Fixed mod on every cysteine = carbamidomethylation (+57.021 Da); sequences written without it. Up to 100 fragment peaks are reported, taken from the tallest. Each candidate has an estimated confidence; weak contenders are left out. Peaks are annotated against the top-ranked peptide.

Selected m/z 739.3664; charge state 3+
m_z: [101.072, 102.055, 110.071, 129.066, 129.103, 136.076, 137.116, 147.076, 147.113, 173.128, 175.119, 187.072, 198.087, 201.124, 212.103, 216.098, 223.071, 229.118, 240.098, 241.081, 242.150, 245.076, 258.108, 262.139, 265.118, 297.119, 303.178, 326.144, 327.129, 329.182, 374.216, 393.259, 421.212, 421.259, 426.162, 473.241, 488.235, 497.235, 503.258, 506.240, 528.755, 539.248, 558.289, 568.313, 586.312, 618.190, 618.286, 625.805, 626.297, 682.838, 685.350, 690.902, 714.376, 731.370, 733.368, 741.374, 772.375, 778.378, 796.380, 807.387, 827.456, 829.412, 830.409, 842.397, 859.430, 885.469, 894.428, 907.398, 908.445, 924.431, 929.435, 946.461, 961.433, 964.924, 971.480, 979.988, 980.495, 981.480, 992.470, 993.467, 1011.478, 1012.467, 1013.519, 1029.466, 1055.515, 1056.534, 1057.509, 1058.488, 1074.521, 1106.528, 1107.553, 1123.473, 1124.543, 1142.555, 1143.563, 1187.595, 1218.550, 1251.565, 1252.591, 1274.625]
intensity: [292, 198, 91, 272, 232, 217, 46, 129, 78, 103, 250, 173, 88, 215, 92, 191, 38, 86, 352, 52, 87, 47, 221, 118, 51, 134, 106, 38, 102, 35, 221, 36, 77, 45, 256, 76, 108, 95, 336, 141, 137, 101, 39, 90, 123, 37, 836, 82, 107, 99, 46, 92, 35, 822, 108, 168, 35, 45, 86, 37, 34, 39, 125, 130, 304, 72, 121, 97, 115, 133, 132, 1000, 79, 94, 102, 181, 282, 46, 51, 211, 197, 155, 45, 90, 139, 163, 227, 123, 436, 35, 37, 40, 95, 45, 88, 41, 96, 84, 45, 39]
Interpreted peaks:
101.07  immonium Q
102.06  a1
173.13  int SL-CO
175.12  y1
187.07  int GE
198.09  int QS-H2O
201.12  int SL
216.10  int QS
229.12  int LD
240.10  b2-H2O
241.08  b2-NH3
242.15  int LQ
245.08  int DE
258.11  b2
297.12  b3-H2O
303.18  y2
329.18  int QSL
374.22  y3
421.21  y7-H2O²⁺
426.16  b4-H2O
503.26  y4
506.24  b9-H2O²⁺
528.76  y9-H2O²⁺
539.25  b5-H2O
618.29  y5
685.35  b6
731.37  y6
733.37  precursor-H2O³⁺
796.38  b7-H2O
830.41  y14²⁺
842.40  y7-NH3
859.43  y7
924.43  b8-H2O
929.44  y8-NH3
946.46  y8
971.48  y17-NH3²⁺
979.99  y17²⁺
980.50  y17²⁺ isotope
1011.48  b9-H2O
1012.47  b9-NH3
1057.51  y9-NH3
1074.52  y9
1124.54  b10-H2O
1142.56  b10
1187.60  y10
1274.63  y11
Ranked matches:
  EQGELKEQSLQSQLDEAQR, 99%
Modified residues: none; Monoisotopic mass: 2215.0717 Da; Precursor mass error: +2.6 ppm; Matched intensity: 66%; Bonds covered: 14 of 18; Taxon: Homo sapiens

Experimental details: In terms of species, the sample is from Homo sapiens. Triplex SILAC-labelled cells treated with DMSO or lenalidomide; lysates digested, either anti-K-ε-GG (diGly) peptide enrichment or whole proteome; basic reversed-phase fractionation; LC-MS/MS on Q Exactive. Sample details: extract: whole proteome; method: triplex SILAC (light/medium/heavy), basic reversed-phase fractionation, Q Exactive; silac mix: light DMSO, medium lenalidomide 1 uM, heavy lenalidomide 10 uM; fraction: 11. Cleaved with trypsin. Fragmentation type: HCD.